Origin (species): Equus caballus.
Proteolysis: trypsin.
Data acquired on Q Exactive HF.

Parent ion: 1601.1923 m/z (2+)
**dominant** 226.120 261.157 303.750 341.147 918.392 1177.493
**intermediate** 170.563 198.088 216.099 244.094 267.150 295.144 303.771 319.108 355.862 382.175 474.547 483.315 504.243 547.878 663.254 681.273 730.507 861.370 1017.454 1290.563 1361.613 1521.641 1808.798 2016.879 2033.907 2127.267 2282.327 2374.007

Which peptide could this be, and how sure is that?
FFSQSC[+57.0215]APGADPQSSLC[+57.0215]ALC[+57.0215]VGNNENENK
Confidence: firm, 99%
Alternatives: none

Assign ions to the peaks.
m/z 198.088: internal-SQ-H2O
m/z 216.099: internal-SQ
m/z 226.120: internal-PQ
m/z 244.094: internal-NE
m/z 261.157: y2+
m/z 267.150: a2+
m/z 295.144: b2+
m/z 319.108: internal-SC[+57.0215]A
m/z 341.147: internal-DPQ
m/z 382.175: b3+
m/z 504.243: y4+
m/z 861.370: y7+
m/z 918.392: y8+
m/z 1017.454: y9+
m/z 1177.493: y10+
m/z 1290.563: y11+
m/z 1361.613: y12+
m/z 1521.641: y13+
m/z 1808.798: y16+
m/z 2016.879: y18-NH3+
m/z 2033.907: y18+
m/z 2374.007: y22+

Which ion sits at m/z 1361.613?
m/z 1361.613: y12+, the last 12 residues (ALCVGNNENENK), charge 1+.

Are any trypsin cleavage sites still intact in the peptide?
No.